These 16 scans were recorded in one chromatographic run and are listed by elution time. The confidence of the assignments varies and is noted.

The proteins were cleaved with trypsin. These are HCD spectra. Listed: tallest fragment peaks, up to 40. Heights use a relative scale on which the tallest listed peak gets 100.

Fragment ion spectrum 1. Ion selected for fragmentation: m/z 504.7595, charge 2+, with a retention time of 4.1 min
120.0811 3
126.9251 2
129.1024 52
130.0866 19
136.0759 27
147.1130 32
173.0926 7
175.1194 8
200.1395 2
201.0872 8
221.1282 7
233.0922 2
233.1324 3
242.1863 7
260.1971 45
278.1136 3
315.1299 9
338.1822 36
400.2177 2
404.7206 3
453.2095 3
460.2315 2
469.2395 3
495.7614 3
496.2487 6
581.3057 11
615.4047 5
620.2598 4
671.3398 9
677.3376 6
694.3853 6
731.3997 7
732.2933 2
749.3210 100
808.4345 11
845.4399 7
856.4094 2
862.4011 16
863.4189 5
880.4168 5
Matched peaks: y1 175.1194, y2 338.1822, y3 453.2095, y4 581.3057, y5 694.3853, y6 808.4345, y6++ 404.7206, y7++ 469.2395, b2 201.0872, b3 315.1299, b6 671.3398, y7-H2O++ 460.2315, a2 173.0926, precursor-NH3++ 496.2487, imm Y 136.0759
Leading candidate: AENIKDYR
How sure: 98%
Lower-ranked matches: none in contention
Mods: none | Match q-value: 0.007

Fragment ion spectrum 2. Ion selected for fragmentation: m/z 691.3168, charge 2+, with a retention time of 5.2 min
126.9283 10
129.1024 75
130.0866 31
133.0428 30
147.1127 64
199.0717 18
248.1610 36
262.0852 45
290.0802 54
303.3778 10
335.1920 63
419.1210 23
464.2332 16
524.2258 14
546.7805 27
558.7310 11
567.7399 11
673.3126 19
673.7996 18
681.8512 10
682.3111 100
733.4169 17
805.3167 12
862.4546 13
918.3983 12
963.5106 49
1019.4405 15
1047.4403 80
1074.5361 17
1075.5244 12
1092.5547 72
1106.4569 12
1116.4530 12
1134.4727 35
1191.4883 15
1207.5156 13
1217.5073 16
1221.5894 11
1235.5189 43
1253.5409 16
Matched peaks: y1 147.1127, y2 248.1610, y3 335.1920, y4 464.2332, y6 733.4169, y7 862.4546, y8 963.5106, y9 1092.5547, y9++ 546.7805, y10 1221.5894, b2 290.0802, b3 419.1210, b6 805.3167, b7 918.3983, b8 1047.4403, b8++ 524.2258, b9 1134.4727, b9++ 567.7399, b10 1235.5189, y1-H2O 129.1024, y1-NH3 130.0866, y9-H2O 1074.5361, y9-NH3 1075.5244, b9-H2O 1116.4530, b9-H2O++ 558.7310, b10-H2O 1217.5073, a1 133.0428, a2 262.0852, a8 1019.4405, precursor-H2O++ 682.3111
Leading candidate: C(cam)EETERLESTK
How sure: 99%
Lower-ranked matches: none in contention
Mods: carbamidomethylation on C1 | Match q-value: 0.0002

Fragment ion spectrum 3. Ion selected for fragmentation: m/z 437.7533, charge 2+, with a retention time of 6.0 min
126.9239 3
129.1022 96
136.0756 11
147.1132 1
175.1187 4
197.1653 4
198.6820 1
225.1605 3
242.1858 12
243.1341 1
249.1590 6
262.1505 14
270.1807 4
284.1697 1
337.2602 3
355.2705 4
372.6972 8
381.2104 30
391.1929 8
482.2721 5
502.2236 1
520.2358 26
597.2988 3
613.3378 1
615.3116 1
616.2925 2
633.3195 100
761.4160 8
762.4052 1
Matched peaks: y1 175.1187, y2 262.1505, y3 391.1929, y4 520.2358, y5 633.3195, y6 761.4160, y6++ 381.2104, b2 242.1858, b3 355.2705, y4-H2O 502.2236, y5-H2O 615.3116, y5-NH3 616.2925, y6-NH3++ 372.6972, b2-NH3 225.1605, b3-H2O 337.2602, LE internal 243.1341
Leading candidate: LKLEESR
How sure: 90%
Lower-ranked matches: none in contention
Mods: none

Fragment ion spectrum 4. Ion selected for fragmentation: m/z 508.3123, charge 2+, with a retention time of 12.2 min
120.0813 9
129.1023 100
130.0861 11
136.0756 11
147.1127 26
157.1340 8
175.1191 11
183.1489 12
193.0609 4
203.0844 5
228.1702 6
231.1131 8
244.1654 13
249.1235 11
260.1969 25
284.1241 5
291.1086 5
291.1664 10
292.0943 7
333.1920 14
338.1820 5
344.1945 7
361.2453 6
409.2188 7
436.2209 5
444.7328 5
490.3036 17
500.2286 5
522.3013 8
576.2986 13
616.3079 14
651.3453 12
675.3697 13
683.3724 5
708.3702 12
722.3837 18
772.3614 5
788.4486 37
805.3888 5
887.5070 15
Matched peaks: y1 147.1127, y3 291.1664, y6 576.2986, y7 675.3697, y7++ 338.1820, y8 788.4486, b2 228.1702, y1-H2O 129.1023, y1-NH3 130.0861
Leading candidate: KVLVAVDGSK
How sure: 99%
Lower-ranked matches: none in contention
Mods: none | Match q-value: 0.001

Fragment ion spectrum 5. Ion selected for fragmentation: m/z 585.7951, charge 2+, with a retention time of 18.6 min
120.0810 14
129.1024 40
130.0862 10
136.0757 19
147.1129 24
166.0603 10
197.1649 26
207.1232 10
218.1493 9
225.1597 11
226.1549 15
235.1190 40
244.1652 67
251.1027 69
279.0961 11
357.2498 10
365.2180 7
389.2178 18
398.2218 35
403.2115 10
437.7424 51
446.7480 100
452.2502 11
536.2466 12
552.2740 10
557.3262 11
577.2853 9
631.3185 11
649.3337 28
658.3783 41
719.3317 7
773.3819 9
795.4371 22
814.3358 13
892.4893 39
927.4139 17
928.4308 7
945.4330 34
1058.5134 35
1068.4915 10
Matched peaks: y1 147.1129, y2 244.1652, y3 357.2498, y5 557.3262, y6 658.3783, y7 795.4371, y7++ 398.2218, y8 892.4893, y8++ 446.7480, b2 279.0961, b7 814.3358, b8 927.4139, y1-H2O 129.1024, y1-NH3 130.0862, y2-H2O 226.1549, y7-H2O++ 389.2178, y8-H2O++ 437.7424, a2 251.1027, precursor-NH3++ 577.2853, PH-CO internal 207.1232, PH internal 235.1190, PHTAE internal 536.2466, PHTAEL internal 649.3337, imm Y 136.0757
Leading candidate: DYPHTAELPK
How sure: 99%
Lower-ranked matches: none in contention
Mods: none | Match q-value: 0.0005

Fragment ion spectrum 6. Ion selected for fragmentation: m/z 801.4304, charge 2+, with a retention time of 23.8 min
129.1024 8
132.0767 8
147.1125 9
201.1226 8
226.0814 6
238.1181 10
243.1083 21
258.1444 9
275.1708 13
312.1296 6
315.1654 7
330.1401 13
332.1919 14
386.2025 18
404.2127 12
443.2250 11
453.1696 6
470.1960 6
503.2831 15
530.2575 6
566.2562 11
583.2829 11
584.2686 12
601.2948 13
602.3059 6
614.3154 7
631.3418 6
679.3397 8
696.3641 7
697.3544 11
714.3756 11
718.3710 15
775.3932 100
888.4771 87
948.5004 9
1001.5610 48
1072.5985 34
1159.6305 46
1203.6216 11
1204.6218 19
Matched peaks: y1 147.1125, y2 275.1708, y3 404.2127, y4 503.2831, y5 631.3418, y6 718.3710, y7 775.3932, y8 888.4771, y9 1001.5610, y10 1072.5985, y11 1159.6305, b2 201.1226, b3 315.1654, b4 443.2250, b5 530.2575, b6 601.2948, b7 714.3756, y1-H2O 129.1024, y2-NH3 258.1444, y3-H2O 386.2025, y5-NH3 614.3154, b6-H2O 583.2829, b6-NH3 584.2686, b7-H2O 696.3641, b7-NH3 697.3544, NQ internal 243.1083, SNQ-H2O internal 312.1296, SNQ internal 330.1401
Leading candidate: LSNQSAIIGSQVEQK
How sure: 99%
Lower-ranked matches: none in contention
Mods: none | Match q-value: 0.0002

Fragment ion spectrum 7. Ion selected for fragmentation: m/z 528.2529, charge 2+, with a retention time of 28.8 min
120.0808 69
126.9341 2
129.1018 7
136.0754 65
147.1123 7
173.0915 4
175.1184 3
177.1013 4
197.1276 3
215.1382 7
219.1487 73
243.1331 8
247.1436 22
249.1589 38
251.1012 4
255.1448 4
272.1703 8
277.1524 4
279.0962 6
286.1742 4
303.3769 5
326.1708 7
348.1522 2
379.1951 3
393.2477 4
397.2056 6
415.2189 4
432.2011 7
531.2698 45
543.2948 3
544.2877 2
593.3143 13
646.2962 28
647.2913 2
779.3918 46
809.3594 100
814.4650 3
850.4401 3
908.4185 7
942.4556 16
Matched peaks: y1 175.1184, y2 272.1703, y3 432.2011, y4 531.2698, y5 646.2962, y6 809.3594, y7 908.4185, b2 247.1436, y2-NH3 255.1448, a2 219.1487, YD-CO internal 251.1012, YD internal 279.0962, imm F 120.0808, imm Y 136.0754
Leading candidate: FVYDVC(cam)PR
How sure: 99%
Lower-ranked matches: none in contention
Mods: carbamidomethylation on C6 | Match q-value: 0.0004

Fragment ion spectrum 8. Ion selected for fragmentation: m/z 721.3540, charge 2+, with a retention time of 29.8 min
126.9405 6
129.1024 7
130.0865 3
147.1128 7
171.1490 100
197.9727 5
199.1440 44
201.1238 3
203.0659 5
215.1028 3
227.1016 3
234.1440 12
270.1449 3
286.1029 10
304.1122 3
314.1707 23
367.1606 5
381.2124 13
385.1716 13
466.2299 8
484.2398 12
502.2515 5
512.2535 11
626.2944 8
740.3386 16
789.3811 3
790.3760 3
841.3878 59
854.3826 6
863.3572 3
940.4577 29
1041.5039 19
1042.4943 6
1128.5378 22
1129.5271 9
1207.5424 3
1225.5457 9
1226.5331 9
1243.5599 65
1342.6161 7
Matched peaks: y1 147.1128, y2 234.1440, y3 381.2124, y4 512.2535, y5 626.2944, y6 740.3386, y7 841.3878, y8 940.4577, y9 1041.5039, y10 1128.5378, y11 1243.5599, b2 199.1440, b3 314.1707, b5 502.2515, y1-H2O 129.1024, y1-NH3 130.0865, y11-H2O 1225.5457, y11-NH3 1226.5331, b5-H2O 484.2398, a2 171.1490, TV internal 201.1238, DS internal 203.0659, VD internal 215.1028, DST-H2O internal 286.1029, DST internal 304.1122
Leading candidate: VVDSTVTNNMFSK
How sure: 99%
Lower-ranked matches: none in contention
Mods: none | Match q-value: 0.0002

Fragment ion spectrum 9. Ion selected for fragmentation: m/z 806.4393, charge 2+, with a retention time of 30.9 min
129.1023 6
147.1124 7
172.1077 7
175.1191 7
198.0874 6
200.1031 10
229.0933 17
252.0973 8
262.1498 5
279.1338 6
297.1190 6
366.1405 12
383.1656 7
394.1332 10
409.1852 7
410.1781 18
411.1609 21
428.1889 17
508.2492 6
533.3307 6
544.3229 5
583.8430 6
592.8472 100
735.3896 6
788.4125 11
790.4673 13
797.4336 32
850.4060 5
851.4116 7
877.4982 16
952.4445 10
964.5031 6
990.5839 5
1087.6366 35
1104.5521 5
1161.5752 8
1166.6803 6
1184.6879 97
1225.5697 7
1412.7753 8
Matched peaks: y1 147.1124, y5 533.3307, y8 790.4673, y9 877.4982, y10 990.5839, y11 1087.6366, y11++ 544.3229, y12 1184.6879, y12++ 592.8472, y15 1412.7753, b2 200.1031, b5 428.1889, y1-H2O 129.1023, y12-H2O 1166.6803, y12-H2O++ 583.8430, b4-NH3 297.1190, b5-H2O 410.1781, b5-NH3 411.1609, a2 172.1077, precursor-H2O++ 797.4336, GGN internal 229.0933
Leading candidate: QAGGNPPLSGTVTATIK
How sure: 99%
Lower-ranked matches: none in contention
Mods: none | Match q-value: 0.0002

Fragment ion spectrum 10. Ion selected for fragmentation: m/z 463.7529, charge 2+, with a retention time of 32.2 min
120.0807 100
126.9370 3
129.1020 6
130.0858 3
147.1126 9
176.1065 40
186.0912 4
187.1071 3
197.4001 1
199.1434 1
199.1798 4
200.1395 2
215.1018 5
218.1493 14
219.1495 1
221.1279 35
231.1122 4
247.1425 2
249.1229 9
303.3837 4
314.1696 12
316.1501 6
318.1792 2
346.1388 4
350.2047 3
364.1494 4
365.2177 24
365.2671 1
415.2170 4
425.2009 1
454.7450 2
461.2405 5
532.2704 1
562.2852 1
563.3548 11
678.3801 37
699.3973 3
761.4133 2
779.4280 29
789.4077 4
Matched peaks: y1 147.1126, y2 218.1493, y3 365.2177, y5 563.3548, y6 678.3801, y7 779.4280, b2 249.1229, b3 364.1494, b5 562.2852, y1-H2O 129.1020, y1-NH3 130.0858, y2-H2O 200.1395, y7-H2O 761.4133, b2-H2O 231.1122, b3-H2O 346.1388, a2 221.1279, precursor-H2O++ 454.7450, DV-CO internal 187.1071, VV internal 199.1434, DV internal 215.1018, VF-CO internal 219.1495, VF internal 247.1425, DVV internal 314.1696, TDV internal 316.1501, VFA internal 318.1792, TDVV internal 415.2170, DVVF internal 461.2405, imm F 120.0807
Leading candidate: FTDVVFAK
How sure: 99%
Lower-ranked matches: none in contention
Mods: none | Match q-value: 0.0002

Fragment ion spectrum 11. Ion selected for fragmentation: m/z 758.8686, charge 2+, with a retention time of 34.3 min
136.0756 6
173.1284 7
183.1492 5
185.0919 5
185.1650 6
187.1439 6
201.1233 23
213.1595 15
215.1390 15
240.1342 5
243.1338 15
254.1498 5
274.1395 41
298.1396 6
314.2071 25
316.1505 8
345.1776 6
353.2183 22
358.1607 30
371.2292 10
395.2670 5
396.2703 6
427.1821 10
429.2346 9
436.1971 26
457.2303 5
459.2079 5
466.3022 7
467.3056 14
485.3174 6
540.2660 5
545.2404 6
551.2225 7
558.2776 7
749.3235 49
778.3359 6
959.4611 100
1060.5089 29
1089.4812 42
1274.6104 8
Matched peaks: y3 436.1971, y4 551.2225, y6 749.3235, y8 959.4611, y9 1060.5089, y11 1274.6104, b2 243.1338, b3 358.1607, b4 457.2303, b5 558.2776, b5-H2O 540.2660, a2 215.1390, a4 429.2346, VT-CO internal 173.1284, VT internal 201.1233, DVT-H2O internal 298.1396, DVT internal 316.1505
Leading candidate: IEDVTPIPTDC(cam)TR
How sure: 99%
Lower-ranked matches: none in contention
Mods: carbamidomethylation on C11 | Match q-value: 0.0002

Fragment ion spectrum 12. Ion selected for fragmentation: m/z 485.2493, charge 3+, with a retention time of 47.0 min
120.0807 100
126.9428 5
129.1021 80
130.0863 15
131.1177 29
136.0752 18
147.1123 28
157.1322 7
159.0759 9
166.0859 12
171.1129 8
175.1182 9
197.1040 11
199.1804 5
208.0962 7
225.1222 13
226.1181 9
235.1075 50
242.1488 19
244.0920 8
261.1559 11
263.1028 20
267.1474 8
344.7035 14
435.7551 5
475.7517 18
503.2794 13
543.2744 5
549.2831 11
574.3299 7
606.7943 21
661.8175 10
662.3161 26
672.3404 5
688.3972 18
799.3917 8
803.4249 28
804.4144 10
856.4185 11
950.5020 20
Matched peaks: y1 147.1123, y2 261.1559, y4 503.2794, y6 688.3972, y6++ 344.7035, y7 803.4249, y8 950.5020, y8++ 475.7517, y9++ 549.2831, y10++ 606.7943, b2 242.1488, y1-H2O 129.1021, y1-NH3 130.0863, y11-H2O++ 661.8175, y11-NH3++ 662.3161, b2-NH3 225.1222, DF-CO internal 235.1075, QD internal 244.0920, DF internal 263.1028, imm F 120.0807
Leading candidate: LQDFFDGKELNK
How sure: 99%
Lower-ranked matches: none in contention
Mods: none | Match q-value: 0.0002

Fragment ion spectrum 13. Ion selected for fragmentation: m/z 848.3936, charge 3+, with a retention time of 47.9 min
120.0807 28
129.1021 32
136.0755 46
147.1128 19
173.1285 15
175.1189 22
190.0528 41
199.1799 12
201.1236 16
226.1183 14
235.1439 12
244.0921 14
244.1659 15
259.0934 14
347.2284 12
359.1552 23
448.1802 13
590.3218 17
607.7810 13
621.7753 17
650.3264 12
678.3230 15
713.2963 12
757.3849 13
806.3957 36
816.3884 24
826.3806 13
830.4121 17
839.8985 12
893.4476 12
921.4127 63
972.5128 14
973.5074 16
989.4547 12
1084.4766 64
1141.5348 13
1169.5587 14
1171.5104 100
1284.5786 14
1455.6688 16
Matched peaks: y1 147.1128, y3 347.2284, y5 590.3218, y7 806.3957, y8 921.4127, y9 1084.4766, y10 1171.5104, y11 1284.5786, y13 1455.6688, b1 190.0528, b5 713.2963, b6 826.3806, b7 989.4547, y1-H2O 129.1021, b10-NH3++ 621.7753, b11-NH3++ 678.3230, LS-CO internal 173.1285, LS internal 201.1236, NE internal 244.0921, EE internal 259.0934, imm Y 136.0755
Leading candidate: (ac)-M(ox)EEHKIYVGNLSYDTDNESLK
How sure: 98%
Lower-ranked matches: none in contention
Mods: acetylation on the N-terminus and oxidation on M1 | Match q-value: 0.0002

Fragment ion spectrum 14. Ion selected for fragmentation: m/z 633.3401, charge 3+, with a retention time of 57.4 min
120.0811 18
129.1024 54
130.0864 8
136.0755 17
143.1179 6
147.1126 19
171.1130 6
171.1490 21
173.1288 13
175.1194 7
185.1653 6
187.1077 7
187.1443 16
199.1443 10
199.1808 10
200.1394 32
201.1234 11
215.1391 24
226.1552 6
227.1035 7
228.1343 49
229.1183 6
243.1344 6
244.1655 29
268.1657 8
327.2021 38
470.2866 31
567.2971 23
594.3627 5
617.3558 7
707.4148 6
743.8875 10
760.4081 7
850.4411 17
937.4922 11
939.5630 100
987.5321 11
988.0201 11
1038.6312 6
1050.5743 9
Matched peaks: y1 147.1126, y6 617.3558, y15++ 850.4411, y15+++ 567.2971, b2 199.1443, y1-H2O 129.1024, y1-NH3 130.0864, a2 171.1490
Leading candidate: VVPEEKLEEEVNAIATK
How sure: 60%
Lower-ranked matches: SLKPENLQDIELIEEK 5%

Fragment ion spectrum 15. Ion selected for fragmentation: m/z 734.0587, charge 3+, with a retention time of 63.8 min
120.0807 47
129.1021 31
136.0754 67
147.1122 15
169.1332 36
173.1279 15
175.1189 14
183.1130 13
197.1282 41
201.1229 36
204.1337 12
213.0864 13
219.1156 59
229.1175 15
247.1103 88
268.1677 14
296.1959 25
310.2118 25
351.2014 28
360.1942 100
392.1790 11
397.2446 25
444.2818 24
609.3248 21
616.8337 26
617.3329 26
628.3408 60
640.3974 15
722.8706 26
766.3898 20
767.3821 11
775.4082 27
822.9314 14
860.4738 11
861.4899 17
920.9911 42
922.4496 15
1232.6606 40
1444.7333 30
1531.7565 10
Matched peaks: y1 147.1122, y2 204.1337, y3 351.2014, y11 1232.6606, y11++ 616.8337, y13 1444.7333, y13++ 722.8706, y14++ 766.3898, y15++ 822.9314, y17++ 920.9911, b2 247.1103, b3 360.1942, y1-H2O 129.1021, b2-CH4SO 183.1130, b3-CH4SO 296.1959, a2 219.1156, PV-CO internal 169.1332, LS-CO internal 173.1279, PV internal 197.1282, LS internal 201.1229, PD internal 213.0864, VLP internal 310.2118, PVLS internal 397.2446, PVLSPD internal 609.3248, imm F 120.0807, y11++ 13C 617.3329
Leading candidate: M(ox)VLPVLSPDPNTNDKVIFGK
How sure: 90%
Lower-ranked matches: none in contention
Mods: oxidation on M1 | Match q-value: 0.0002

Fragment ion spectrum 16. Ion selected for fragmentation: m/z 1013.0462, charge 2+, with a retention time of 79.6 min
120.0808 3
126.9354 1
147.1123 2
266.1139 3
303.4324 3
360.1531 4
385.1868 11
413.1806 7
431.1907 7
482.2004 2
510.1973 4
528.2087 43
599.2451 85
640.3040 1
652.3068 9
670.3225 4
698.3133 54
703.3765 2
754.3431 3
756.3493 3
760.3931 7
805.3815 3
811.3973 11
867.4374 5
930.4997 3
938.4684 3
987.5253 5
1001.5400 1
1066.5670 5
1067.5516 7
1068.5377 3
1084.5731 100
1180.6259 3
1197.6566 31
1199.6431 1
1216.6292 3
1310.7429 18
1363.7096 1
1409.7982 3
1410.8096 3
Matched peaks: y1 147.1123, y7 703.3765, y8 760.3931, y10 930.4997, y11 987.5253, y12 1084.5731, y13 1197.6566, y14 1310.7429, y15 1409.7982, y12-H2O 1066.5670, y12-NH3 1067.5516, y13-NH3 1180.6259, b3-NH3 266.1139, b4-NH3 413.1806, b5-NH3 528.2087, b6-NH3 599.2451, b7-NH3 698.3133, b8-NH3 811.3973, PFD internal 360.1531, PFDA internal 431.1907, imm F 120.0808, y15 13C 1410.8096
Leading candidate: QGPFDAVILPGGLGGSNNLAK
How sure: 90%
Lower-ranked matches: none in contention
Mods: none | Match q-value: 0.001